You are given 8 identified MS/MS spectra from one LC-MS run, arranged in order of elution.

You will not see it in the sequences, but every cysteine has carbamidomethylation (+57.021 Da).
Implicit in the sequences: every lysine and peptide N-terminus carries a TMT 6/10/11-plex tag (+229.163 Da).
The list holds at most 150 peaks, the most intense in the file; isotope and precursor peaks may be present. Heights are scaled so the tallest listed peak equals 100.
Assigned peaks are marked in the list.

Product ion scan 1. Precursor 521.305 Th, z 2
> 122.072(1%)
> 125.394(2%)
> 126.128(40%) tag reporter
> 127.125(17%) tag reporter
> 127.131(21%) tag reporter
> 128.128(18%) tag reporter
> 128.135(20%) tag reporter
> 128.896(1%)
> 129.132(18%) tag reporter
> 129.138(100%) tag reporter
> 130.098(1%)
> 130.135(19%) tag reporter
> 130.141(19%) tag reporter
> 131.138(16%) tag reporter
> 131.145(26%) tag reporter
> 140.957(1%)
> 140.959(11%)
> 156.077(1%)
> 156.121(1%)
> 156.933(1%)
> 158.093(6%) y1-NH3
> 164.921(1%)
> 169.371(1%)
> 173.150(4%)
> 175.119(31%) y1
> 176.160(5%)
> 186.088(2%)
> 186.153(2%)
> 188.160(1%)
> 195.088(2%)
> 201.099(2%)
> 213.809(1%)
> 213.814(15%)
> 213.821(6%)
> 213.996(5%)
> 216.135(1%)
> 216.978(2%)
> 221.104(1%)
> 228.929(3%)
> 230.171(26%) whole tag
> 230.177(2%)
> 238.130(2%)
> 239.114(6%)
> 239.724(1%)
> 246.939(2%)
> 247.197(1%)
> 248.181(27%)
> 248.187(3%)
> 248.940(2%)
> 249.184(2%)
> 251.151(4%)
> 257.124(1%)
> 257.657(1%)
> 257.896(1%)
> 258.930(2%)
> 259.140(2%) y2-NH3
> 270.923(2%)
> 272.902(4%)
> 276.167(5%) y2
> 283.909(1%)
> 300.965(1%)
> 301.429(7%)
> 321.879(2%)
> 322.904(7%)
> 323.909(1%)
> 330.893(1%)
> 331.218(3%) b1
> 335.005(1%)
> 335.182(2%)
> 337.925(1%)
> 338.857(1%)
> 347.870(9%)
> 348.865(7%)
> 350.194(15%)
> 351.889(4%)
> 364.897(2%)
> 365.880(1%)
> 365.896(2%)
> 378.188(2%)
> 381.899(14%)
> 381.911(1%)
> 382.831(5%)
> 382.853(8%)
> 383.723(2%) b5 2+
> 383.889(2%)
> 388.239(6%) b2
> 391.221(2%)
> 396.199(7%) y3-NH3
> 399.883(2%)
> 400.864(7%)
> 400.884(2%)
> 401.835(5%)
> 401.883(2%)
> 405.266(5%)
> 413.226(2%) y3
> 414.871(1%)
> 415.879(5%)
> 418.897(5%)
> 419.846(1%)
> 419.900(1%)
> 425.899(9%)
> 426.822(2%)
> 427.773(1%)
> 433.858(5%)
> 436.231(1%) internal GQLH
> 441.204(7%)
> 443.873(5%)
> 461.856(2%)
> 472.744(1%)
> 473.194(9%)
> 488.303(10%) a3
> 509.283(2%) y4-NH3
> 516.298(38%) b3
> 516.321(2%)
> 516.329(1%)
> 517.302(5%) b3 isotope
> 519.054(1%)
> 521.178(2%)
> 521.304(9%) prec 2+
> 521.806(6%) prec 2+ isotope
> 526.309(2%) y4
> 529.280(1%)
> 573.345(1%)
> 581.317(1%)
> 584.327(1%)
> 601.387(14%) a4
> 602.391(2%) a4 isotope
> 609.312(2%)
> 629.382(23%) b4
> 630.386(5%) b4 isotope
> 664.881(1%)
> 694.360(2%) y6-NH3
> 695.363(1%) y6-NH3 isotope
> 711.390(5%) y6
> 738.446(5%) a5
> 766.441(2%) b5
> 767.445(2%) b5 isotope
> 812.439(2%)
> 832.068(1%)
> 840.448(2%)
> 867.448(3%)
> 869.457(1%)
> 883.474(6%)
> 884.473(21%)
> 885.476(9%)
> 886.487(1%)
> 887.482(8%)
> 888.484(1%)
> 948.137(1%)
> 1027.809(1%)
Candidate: TGQLHTR [99%]
Modified residues: only the fixed ones
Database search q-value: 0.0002
From protein: Type IV collagen alpha 6 chain (Col4a6, Q9ESQ1)

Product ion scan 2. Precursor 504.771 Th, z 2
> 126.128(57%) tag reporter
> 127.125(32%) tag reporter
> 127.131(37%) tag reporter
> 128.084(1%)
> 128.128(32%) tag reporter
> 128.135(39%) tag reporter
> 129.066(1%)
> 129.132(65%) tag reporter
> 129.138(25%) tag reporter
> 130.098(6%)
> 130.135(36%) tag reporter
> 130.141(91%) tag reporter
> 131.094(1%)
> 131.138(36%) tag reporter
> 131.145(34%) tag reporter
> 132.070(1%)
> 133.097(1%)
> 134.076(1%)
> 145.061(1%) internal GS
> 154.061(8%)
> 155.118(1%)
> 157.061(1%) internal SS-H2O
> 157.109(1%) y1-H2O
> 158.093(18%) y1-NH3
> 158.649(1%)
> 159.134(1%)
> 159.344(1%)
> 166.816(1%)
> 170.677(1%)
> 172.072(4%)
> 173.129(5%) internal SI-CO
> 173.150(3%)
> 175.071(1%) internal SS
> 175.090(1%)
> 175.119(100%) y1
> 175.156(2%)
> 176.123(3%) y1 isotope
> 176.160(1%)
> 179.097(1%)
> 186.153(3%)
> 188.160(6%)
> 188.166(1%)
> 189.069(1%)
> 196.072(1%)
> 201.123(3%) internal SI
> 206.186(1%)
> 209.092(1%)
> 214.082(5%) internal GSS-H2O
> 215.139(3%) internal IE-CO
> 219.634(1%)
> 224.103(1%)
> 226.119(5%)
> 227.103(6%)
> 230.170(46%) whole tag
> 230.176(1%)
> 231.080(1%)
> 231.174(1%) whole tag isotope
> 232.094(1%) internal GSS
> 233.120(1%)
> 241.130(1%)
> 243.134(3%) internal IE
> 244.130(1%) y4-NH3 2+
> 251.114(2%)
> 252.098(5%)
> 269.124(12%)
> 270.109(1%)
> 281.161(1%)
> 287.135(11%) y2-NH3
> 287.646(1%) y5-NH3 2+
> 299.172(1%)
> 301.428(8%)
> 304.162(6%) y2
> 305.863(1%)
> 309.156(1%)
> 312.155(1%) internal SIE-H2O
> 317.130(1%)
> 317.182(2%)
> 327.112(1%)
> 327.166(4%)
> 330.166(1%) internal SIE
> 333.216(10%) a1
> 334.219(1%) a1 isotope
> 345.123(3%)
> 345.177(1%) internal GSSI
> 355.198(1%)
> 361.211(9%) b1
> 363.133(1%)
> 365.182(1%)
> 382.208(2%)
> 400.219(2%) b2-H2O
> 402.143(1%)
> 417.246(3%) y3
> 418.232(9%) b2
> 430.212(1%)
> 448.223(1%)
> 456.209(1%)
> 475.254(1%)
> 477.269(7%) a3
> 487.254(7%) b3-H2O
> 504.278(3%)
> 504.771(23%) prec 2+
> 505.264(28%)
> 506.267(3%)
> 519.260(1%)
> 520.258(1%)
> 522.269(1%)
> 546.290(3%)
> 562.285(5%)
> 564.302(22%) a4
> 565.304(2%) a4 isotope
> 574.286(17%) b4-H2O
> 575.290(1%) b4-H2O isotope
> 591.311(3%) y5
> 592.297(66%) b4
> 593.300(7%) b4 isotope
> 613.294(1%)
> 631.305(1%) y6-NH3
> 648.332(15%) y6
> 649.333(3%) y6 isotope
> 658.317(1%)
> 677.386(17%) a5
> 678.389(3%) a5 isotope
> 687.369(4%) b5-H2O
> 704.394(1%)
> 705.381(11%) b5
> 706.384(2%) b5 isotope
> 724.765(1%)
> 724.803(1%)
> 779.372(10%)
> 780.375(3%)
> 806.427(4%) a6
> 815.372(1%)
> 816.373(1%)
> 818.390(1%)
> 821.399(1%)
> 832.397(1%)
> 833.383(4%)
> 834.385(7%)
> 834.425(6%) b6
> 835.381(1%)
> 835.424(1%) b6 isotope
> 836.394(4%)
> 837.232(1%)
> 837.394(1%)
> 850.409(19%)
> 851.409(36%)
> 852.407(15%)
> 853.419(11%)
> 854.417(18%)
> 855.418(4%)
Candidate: MGSSIER [85%]; MGSSLER [10%]
Modified residues: only the fixed ones

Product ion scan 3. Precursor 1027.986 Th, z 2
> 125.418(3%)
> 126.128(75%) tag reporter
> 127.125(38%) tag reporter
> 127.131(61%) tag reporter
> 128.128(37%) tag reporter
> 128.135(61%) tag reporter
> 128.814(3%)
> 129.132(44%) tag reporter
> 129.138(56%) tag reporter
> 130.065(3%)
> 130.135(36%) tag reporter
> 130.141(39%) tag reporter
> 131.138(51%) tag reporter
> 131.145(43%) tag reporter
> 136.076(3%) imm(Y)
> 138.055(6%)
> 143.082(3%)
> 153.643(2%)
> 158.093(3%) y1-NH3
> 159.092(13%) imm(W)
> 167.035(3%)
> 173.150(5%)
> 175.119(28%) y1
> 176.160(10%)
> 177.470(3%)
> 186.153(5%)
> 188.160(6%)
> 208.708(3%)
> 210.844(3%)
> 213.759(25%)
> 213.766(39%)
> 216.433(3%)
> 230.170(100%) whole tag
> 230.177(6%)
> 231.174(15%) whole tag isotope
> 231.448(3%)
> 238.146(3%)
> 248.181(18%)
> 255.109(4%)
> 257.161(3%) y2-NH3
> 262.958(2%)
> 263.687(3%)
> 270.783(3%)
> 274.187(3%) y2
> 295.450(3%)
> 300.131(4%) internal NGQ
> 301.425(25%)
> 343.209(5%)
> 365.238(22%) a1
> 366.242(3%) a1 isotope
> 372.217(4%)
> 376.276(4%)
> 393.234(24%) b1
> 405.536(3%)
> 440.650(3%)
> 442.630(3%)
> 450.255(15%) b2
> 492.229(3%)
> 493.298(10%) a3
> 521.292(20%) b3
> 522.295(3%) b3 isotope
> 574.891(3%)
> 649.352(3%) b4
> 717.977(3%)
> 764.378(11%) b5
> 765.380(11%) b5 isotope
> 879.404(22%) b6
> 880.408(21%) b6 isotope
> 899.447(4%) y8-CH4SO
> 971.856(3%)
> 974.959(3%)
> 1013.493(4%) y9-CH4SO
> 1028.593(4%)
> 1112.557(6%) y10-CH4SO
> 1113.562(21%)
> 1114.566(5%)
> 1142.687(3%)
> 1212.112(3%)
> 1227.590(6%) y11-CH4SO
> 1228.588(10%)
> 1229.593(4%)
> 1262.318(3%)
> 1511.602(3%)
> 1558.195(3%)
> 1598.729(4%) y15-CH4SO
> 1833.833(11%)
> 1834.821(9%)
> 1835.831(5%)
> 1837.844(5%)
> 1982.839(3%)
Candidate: YGAQDDVNGQWNGM[Oxidation]VR [98%]
Modified residues: oxidation on M14
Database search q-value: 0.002
From protein: Glutamate receptor ionotropic, kainate 2 (Grik2, P39087)

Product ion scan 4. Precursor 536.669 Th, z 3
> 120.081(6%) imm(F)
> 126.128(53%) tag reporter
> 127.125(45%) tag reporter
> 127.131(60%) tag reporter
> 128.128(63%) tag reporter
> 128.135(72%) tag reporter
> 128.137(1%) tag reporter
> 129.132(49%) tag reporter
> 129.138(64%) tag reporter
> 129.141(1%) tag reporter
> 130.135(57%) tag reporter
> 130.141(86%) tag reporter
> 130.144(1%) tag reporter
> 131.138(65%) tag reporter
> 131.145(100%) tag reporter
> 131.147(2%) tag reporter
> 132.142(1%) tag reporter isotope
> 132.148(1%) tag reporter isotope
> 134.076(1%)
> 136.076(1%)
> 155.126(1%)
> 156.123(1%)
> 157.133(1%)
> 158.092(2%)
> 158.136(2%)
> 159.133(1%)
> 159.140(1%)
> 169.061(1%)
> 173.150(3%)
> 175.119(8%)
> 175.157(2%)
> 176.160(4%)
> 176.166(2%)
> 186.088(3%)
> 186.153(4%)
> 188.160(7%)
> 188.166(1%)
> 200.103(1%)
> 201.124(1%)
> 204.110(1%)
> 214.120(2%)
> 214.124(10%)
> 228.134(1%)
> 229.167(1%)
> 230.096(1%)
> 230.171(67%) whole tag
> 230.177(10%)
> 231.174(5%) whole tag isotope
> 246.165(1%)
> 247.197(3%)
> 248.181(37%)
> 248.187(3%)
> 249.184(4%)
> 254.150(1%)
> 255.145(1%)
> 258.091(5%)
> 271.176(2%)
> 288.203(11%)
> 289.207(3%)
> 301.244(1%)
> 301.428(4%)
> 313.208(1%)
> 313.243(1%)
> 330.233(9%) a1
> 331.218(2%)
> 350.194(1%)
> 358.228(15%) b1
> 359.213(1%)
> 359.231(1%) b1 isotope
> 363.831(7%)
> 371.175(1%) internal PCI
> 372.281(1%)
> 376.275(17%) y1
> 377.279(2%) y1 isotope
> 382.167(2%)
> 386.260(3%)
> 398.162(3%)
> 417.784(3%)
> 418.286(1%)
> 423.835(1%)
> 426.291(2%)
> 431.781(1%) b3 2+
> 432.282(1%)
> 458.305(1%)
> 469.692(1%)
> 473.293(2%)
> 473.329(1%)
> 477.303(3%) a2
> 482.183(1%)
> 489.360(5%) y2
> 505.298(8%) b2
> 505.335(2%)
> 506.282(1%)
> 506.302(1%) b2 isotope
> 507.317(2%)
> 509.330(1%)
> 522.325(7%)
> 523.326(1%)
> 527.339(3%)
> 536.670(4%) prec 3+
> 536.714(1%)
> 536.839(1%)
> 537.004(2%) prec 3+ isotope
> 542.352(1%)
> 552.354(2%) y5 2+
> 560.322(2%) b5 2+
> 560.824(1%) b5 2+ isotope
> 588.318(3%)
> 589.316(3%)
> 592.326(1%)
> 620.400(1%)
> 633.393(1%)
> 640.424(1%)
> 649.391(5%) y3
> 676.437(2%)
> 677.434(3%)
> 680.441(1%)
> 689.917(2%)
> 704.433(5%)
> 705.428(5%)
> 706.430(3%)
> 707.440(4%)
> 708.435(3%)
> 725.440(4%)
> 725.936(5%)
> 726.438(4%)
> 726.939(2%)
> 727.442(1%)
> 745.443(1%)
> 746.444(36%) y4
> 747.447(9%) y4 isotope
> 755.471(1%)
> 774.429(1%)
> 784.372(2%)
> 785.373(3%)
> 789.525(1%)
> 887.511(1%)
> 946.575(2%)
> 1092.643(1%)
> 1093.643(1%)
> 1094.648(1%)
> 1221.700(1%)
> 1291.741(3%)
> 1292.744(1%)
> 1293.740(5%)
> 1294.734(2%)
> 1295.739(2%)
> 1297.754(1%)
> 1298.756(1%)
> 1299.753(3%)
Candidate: QFKPCIK [99%]
Modified residues: only the fixed ones
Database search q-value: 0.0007
From protein: F-box/LRR-repeat protein 4 (Fbxl4, Q8BH70)

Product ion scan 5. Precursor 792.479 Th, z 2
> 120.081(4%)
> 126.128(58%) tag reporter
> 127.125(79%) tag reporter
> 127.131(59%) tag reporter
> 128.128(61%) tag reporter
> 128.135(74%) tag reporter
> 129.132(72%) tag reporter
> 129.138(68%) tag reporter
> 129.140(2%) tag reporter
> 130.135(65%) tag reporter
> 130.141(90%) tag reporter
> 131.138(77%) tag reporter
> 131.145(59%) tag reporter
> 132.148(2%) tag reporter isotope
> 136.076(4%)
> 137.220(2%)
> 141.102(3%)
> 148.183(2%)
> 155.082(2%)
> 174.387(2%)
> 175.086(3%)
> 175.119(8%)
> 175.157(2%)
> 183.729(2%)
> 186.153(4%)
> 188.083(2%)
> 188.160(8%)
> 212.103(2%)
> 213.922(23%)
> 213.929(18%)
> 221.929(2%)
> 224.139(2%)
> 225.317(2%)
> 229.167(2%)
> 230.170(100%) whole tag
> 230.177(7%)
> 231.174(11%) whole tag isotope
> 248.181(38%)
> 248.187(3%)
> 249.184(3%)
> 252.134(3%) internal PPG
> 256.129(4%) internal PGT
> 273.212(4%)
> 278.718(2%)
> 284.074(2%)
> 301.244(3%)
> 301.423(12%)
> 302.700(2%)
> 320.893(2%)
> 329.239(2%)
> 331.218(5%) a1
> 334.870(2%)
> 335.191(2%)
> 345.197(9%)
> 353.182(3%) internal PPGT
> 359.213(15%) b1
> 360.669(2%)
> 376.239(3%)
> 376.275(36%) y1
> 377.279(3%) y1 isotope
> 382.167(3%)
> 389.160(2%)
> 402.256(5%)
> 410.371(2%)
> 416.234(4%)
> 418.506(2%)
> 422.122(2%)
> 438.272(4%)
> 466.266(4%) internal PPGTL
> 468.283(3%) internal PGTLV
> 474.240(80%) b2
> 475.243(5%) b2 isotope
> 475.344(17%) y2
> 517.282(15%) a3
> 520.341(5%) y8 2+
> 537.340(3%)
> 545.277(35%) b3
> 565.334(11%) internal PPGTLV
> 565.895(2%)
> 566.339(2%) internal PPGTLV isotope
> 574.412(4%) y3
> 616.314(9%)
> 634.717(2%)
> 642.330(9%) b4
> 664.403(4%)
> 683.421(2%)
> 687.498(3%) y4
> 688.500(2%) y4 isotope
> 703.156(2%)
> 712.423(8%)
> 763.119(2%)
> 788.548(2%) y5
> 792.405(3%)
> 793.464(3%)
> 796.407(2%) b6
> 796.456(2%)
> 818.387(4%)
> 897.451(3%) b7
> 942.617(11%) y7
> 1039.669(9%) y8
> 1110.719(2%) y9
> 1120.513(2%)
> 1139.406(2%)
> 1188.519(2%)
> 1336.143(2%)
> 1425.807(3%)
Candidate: EDAPPGTLVVK [99%]
Modified residues: only the fixed ones
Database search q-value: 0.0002
From protein: Protocadherin alpha C2 (Pcdhac2, Q91Y09)

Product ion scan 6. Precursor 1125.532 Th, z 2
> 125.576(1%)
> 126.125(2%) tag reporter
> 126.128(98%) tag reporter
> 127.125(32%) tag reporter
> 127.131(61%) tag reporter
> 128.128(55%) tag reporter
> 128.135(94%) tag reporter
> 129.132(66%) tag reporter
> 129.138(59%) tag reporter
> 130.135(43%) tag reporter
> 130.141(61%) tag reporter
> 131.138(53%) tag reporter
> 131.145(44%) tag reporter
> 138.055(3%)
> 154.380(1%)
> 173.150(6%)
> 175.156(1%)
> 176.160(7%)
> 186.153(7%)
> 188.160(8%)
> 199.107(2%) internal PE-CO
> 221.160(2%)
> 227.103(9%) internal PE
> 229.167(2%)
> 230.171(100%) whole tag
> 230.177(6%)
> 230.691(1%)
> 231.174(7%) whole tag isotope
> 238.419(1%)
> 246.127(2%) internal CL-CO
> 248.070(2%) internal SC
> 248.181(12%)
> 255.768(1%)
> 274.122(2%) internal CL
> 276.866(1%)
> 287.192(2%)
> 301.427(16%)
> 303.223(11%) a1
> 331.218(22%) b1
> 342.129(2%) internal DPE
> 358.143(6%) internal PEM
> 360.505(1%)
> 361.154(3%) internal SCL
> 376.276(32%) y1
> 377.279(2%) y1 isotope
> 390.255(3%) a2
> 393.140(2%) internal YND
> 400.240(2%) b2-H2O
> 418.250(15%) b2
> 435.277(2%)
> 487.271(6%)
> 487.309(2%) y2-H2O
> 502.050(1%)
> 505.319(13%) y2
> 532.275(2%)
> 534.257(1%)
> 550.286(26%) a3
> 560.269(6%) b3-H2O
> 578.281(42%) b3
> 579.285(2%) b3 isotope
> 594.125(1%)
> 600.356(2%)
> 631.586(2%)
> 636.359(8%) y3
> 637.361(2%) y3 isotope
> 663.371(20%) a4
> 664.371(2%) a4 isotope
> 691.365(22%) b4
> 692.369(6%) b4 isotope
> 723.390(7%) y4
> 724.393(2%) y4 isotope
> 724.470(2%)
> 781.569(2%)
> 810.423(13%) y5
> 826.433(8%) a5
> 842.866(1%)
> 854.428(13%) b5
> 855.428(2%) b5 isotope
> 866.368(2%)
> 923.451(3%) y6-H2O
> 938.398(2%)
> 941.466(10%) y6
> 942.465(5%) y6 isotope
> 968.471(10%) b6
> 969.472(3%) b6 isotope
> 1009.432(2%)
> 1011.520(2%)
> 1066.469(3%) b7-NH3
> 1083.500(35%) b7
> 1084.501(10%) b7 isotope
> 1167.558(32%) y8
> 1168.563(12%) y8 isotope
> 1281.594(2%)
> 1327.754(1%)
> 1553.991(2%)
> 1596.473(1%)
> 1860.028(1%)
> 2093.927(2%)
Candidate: TSCLYNDPEMSSMEK [99%]
Modified residues: only the fixed ones
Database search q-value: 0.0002
From protein: Protein prune homolog 2 (Prune2, Q52KR3)

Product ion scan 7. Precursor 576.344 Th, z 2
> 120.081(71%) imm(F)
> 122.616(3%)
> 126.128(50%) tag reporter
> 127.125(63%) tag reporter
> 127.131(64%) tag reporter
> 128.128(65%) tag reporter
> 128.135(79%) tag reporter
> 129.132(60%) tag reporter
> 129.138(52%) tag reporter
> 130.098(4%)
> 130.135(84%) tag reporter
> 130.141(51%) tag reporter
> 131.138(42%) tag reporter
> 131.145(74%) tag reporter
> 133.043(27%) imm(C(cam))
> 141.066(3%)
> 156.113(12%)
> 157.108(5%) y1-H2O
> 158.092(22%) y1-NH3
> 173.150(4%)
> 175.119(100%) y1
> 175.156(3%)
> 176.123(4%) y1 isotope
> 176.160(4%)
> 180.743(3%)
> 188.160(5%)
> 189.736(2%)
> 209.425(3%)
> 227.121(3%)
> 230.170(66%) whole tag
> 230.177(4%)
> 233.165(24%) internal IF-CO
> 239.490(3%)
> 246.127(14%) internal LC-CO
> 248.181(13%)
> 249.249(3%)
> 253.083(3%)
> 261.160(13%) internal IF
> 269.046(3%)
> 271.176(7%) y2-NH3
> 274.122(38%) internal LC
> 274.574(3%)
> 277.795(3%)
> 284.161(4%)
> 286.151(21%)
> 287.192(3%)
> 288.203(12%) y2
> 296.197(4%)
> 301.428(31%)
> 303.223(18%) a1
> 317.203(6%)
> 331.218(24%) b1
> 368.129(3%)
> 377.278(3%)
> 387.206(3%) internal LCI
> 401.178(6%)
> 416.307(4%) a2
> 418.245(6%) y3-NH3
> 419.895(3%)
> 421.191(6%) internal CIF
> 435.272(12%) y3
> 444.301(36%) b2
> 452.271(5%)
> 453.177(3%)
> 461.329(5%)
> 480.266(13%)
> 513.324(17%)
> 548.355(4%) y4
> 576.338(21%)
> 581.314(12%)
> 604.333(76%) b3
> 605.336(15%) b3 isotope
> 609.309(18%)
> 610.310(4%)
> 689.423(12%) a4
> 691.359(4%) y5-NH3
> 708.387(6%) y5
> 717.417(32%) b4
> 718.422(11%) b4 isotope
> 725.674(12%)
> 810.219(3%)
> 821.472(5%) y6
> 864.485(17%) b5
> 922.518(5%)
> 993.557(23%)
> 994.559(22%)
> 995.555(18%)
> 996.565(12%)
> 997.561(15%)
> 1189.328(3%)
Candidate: TLCIFLR [99%]
Modified residues: only the fixed ones
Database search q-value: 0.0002
From protein: Serine/threonine-protein phosphatase 4 regulatory subunit 4 (Ppp4r4, Q8C0Y0)

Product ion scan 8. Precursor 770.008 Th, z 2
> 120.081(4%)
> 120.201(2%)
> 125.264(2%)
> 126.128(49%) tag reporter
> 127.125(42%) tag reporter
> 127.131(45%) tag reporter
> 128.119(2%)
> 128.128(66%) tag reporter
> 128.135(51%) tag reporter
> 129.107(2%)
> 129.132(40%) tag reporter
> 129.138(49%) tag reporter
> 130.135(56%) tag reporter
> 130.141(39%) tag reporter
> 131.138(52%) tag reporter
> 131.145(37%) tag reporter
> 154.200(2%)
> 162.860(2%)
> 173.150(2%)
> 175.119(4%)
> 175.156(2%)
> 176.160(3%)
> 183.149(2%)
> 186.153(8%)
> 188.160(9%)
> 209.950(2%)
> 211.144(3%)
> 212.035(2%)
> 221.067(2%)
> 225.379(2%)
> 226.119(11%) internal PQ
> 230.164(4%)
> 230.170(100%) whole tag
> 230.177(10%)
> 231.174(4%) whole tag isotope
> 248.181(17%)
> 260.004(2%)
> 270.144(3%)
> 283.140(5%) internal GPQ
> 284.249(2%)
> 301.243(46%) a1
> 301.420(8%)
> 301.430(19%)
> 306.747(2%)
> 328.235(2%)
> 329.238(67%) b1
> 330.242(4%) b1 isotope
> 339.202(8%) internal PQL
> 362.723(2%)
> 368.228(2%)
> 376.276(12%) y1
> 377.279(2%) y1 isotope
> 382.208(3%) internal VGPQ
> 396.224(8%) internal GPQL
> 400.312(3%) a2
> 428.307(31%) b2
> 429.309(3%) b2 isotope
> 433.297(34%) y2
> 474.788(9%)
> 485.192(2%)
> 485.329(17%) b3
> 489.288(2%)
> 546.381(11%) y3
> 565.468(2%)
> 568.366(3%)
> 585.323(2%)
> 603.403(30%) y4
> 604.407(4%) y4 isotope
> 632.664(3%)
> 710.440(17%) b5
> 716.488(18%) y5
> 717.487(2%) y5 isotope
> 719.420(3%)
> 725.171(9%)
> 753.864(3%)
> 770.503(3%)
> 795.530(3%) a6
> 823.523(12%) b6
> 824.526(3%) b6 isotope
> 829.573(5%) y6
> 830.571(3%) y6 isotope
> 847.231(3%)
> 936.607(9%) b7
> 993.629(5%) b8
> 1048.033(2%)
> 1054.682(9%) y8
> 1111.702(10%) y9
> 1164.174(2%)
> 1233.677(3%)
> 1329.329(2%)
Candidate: VVGPQLIGIGK [99%]
Modified residues: only the fixed ones
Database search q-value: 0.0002
From protein: Intraflagellar transport protein 172 homolog (Ift172, Q6VH22)

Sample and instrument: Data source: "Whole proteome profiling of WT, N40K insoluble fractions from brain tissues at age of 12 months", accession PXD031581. The biological material was derived from Mus musculus. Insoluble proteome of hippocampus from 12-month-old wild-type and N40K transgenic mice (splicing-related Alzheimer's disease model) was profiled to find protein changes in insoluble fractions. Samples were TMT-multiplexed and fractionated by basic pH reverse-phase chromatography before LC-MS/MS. Protease for the digest: trypsin. The instrument was Q Exactive HF, and the fragmentation method was HCD.